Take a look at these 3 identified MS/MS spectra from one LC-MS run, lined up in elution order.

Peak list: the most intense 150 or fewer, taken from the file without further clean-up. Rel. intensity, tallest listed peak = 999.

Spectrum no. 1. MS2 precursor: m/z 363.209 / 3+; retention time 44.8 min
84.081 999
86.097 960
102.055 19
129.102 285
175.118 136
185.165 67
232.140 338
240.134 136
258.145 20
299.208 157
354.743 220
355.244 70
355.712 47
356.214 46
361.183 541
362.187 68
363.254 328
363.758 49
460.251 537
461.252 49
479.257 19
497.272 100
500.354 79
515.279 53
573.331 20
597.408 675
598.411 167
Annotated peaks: 175.118 is y1 +R; 232.140 is y2 +G; 361.183 is y3 +E; 460.251 is y4 +V; 573.331 is y5 +L; 258.145 is b2 +EK; 515.279 is b5 +GTV; 240.134 is b2-H2O; 497.272 is b5-H2O; 355.712 is b7-NH3 2+; 102.055 is a1; 84.081 is immonium K-NH3; 86.097 is immonium L/I; 362.187 is y3 iso1; 461.252 is y4 iso1
Top candidate: EKGTVLVEGR - 99%
Modified residues: none
Theoretical neutral mass: 1086.6033 Da
Intensity explained: 65%
Neutral mass: 1086.605 Da

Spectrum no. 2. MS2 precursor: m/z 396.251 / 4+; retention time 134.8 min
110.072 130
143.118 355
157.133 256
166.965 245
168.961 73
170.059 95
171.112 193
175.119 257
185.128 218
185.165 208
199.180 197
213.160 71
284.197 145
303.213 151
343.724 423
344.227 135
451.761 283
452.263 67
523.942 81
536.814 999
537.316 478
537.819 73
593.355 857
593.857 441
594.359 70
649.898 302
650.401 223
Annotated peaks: 175.119 is y1 +R; 343.724 is y5 2+; 451.761 is y7 2+ +TD; 536.814 is y9 2+ +GI; 593.355 is y10 2+ +L; 649.898 is y11 2+ +L; 185.128 is b2 +LA; 284.197 is b3 +V; 157.133 is a2; 143.118 is internal-AV-CO; 171.112 is internal-AV; 185.165 is internal-VL-CO; 213.160 is internal-VL; 344.227 is y5 2+ iso1; 452.263 is y7 2+ iso1; 537.316 is y9 2+ iso1; 537.819 is y9 2+ iso2; 593.857 is y10 2+ iso1; 594.359 is y10 2+ iso2; 650.401 is y11 2+ iso1
Top candidate: LAVLLGITDKNLRR - 99%
Modified residues: none
Theoretical neutral mass: 1580.9726 Da
Intensity explained: 86%
Neutral mass: 1580.975 Da

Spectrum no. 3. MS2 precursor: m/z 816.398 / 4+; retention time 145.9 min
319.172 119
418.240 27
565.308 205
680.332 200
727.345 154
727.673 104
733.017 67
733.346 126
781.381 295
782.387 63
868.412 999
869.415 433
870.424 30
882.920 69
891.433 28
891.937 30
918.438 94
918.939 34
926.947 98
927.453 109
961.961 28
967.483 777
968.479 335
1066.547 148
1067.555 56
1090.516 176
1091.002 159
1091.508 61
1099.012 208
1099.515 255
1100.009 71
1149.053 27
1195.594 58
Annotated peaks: 319.172 is y3 +GSR; 418.240 is y4 +V; 565.308 is y5 +F; 680.332 is y6 +D; 781.381 is y7 +T; 868.412 is y8 +S; 967.483 is y9 +V; 1066.547 is y10 +V; 1195.594 is y11 +E; 891.433 is b15 2+; 926.947 is b16 2+ +A; 1099.012 is b19 2+ +SQE; 733.017 is b19 3+; 882.920 is b15-NH3 2+; 918.438 is b16-NH3 2+; 961.961 is b17-NH3 2+; 1090.516 is b19-NH3 2+; 733.346 is b19 3+ iso1; 782.387 is y7 iso1; 869.415 is y8 iso1; 870.424 is y8 iso2; 891.937 is b15 2+ iso1; 918.939 is b16-NH3 2+ iso1; 927.453 is b16 2+ iso1; 968.479 is y9 iso1; 1067.555 is y10 iso1; 1099.515 is b19 2+ iso1; 1100.009 is b19 2+ iso2
Top candidate: QTAMHSELHKQIDYVASQEVVSTDFVGSR - 90%
Modified residues: none
Theoretical neutral mass: 3261.5724 Da
Intensity explained: 91%
Neutral mass: 3261.563 Da

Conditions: Sample: Pseudomonas putida KT2440. Protein cleavage by trypsin. The instrument in this experiment was LTQ Orbitrap XL.